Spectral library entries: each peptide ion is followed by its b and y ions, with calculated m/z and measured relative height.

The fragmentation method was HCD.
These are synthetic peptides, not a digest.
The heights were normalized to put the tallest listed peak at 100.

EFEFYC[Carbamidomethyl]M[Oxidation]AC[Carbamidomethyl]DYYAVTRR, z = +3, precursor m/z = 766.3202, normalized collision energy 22
(277.118, 12) (b2),
(406.161, 10) (b3),
(553.229, 1) (b4),
(602.282, 5) (y9²⁺),
(637.801, 16) (y10²⁺),
(711.319, 22) (y11²⁺),
(716.293, 2) (b5),
(791.334, 96) (y12²⁺),
(872.866, 100) (y13²⁺),
(946.400, 66) (y14²⁺),
(1010.921, 48) (y15²⁺)

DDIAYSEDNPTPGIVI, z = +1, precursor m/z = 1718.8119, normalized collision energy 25
(415.182, 11) (b4),
(498.329, 91) (y5),
(578.246, 17) (b5),
(665.278, 4) (b6),
(696.429, 100) (y7),
(794.320, 5) (b7),
(810.472, 19) (y8),
(909.347, 9) (b8),
(925.499, 5) (y9),
(1023.390, 39) (b9),
(1054.542, 4) (y10),
(1120.443, 7) (b10),
(1141.573, 12) (y11),
(1221.491, 42) (b11),
(1304.637, 4) (y12),
(1375.565, 8) (b13),
(1488.649, 15) (b14),
(1587.717, 7) (b15)

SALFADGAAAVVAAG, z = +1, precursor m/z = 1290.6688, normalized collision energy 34
(159.076, 10) (b2),
(272.160, 75) (b3),
(419.229, 31) (b4),
(490.266, 39) (b5),
(605.293, 23) (b6),
(662.314, 29) (b7),
(733.352, 82) (b8),
(804.389, 100) (b9),
(875.426, 65) (b10),
(974.494, 19) (b11)

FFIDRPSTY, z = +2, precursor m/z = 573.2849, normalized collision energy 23
(182.081, 7) (y1),
(283.129, 3) (y2),
(295.144, 48) (b2),
(408.228, 4) (b3),
(426.217, 3) (y7²⁺),
(467.214, 7) (y4),
(482.748, 5) (b8²⁺),
(499.751, 5) (y8²⁺),
(523.255, 2) (b4),
(623.315, 5) (y5),
(679.356, 8) (b5),
(738.342, 33) (y6),
(851.426, 100) (y7),
(863.441, 4) (b7),
(964.489, 8) (b8),
(998.494, 12) (y8)

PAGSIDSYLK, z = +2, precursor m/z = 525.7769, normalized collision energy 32
(147.113, 32) (y1),
(169.097, 64) (b2),
(226.119, 17) (b3),
(260.197, 19) (y2),
(313.151, 11) (b4),
(413.221, 3) (y7²⁺),
(423.260, 9) (y3),
(426.235, 2) (b5),
(510.292, 29) (y4),
(541.262, 12) (b6),
(625.319, 18) (y5),
(628.294, 7) (b7),
(738.403, 13) (y6),
(791.357, 6) (b8),
(825.435, 11) (y7),
(882.457, 100) (y8),
(904.441, 2) (b9),
(953.494, 89) (y9)

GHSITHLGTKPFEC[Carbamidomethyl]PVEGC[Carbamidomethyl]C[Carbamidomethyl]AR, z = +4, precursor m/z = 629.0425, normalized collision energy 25
(195.088, 17) (b2),
(317.159, 17) (b6²⁺),
(474.705, 42) (y8²⁺),
(522.589, 42) (b14³⁺),
(554.720, 8) (y9²⁺),
(554.940, 42) (b15³⁺),
(587.963, 50) (b16³⁺),
(623.239, 58) (y5),
(630.977, 25) (b17³⁺),
(752.281, 100) (y6),
(773.694, 17) (y20³⁺),
(783.380, 50) (b14²⁺),
(851.350, 8) (y7),
(881.441, 17) (b16²⁺),
(884.384, 17) (y15²⁺),
(948.403, 25) (y8)

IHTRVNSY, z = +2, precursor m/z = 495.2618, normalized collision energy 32
(182.081, 12) (y1),
(251.150, 35) (b2),
(269.113, 7) (y2),
(352.198, 3) (b3),
(361.209, 5) (b6²⁺),
(383.156, 1) (y3),
(404.725, 5) (b7²⁺),
(438.720, 77) (y7²⁺),
(508.299, 3) (b4),
(638.326, 10) (y5),
(739.373, 100) (y6),
(808.442, 3) (b7),
(876.432, 20) (y7)

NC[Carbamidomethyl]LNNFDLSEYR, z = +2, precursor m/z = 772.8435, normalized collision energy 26
(175.119, 10) (y1),
(275.081, 96) (b2),
(338.182, 24) (y2),
(388.165, 47) (b3),
(467.225, 15) (y3),
(502.208, 12) (b4),
(554.257, 40) (y4),
(616.251, 10) (b5),
(635.807, 3) (y10²⁺),
(667.341, 34) (y5),
(715.822, 11) (y11²⁺),
(763.319, 9) (b6),
(782.368, 64) (y6),
(878.346, 3) (b7),
(929.436, 45) (y7),
(991.430, 2) (b8),
(1043.479, 51) (y8),
(1157.522, 100) (y9),
(1270.606, 62) (y10)

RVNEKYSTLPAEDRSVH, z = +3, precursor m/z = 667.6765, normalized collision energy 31
(156.077, 24) (y1),
(249.643, 2) (y4²⁺),
(256.177, 2) (b2),
(370.220, 3) (b3),
(395.714, 5) (b6²⁺),
(407.196, 1) (y7²⁺),
(439.230, 4) (b7²⁺),
(455.723, 62) (y8²⁺),
(489.754, 5) (b8²⁺),
(498.278, 5) (y4),
(499.262, 11) (b4),
(512.265, 4) (y9²⁺),
(546.296, 7) (b9²⁺),
(594.822, 1) (b10²⁺),
(613.305, 6) (y5),
(627.357, 11) (b5),
(742.348, 8) (y6),
(790.421, 5) (b6),
(813.385, 10) (y7),
(873.942, 2) (b15²⁺),
(877.453, 4) (b7),
(910.438, 100) (y8),
(923.476, 10) (b16²⁺),
(978.500, 3) (b8),
(1023.522, 4) (y9),
(1091.584, 11) (b9),
(1124.569, 3) (y10),
(1211.601, 2) (y11)

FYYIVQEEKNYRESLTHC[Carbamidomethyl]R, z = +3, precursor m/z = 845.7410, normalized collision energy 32
(175.119, 9) (y1),
(311.139, 37) (b2),
(474.202, 25) (b3),
(611.293, 7) (y9²⁺),
(668.315, 4) (y10²⁺),
(732.362, 11) (y11²⁺),
(796.884, 9) (y12²⁺),
(817.404, 6) (b12²⁺),
(861.405, 25) (y13²⁺),
(925.441, 56) (b14²⁺),
(974.968, 100) (y15²⁺),
(1031.510, 52) (y16²⁺),
(1032.507, 11) (b16²⁺),
(1113.042, 44) (y17²⁺),
(1194.574, 6) (y18²⁺),
(1200.594, 3) (b9)